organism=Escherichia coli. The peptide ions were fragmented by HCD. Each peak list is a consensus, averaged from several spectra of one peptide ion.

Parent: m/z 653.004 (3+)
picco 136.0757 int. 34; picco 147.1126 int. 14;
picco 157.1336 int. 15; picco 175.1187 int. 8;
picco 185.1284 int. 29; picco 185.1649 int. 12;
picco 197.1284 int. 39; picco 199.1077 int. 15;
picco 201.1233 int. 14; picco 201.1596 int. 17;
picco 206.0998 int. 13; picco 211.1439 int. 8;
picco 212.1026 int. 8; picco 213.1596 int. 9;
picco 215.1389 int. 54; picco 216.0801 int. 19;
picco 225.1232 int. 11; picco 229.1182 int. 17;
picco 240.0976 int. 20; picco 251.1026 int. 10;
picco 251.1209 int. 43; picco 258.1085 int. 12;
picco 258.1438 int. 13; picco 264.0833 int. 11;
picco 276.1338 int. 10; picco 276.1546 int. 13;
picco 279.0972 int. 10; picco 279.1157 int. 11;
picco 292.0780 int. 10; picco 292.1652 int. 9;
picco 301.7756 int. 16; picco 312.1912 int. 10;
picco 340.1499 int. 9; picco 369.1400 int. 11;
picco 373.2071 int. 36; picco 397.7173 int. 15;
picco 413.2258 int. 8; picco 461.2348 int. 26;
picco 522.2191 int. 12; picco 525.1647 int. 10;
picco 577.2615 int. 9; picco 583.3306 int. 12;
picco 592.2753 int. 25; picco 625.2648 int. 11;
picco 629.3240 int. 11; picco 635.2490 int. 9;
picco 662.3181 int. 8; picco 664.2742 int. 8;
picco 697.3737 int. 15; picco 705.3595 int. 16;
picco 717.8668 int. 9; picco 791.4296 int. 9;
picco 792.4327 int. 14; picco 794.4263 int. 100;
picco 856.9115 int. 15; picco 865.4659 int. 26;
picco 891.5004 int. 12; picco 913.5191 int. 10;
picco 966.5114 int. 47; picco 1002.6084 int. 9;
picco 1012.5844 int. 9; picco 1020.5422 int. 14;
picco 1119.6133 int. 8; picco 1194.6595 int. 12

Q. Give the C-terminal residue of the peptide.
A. R, arginine.

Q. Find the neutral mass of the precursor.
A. 1955.990 Da, from (m/z − 1.00728) × 3.

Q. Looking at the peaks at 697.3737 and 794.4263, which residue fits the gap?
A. A residue mass of 97.0528, that of proline (P), matches the observed gap of 97.0526.

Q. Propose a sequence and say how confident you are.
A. MFQQEVTI[Methyl]TAPNGLHTR
Match confidence: very high, 99%
Alternatives: -

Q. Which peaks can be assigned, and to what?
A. y7 (794.4263), y9 (966.5114), a2 (251.1209), y8 (865.4659), y7²⁺ (397.7173), y6 (697.3737), y11 (1194.6595), y5 (583.3306), b2 (279.1157), y5²⁺ (292.1652), b5 (664.2742), y1 (175.1187), y3 (413.2258)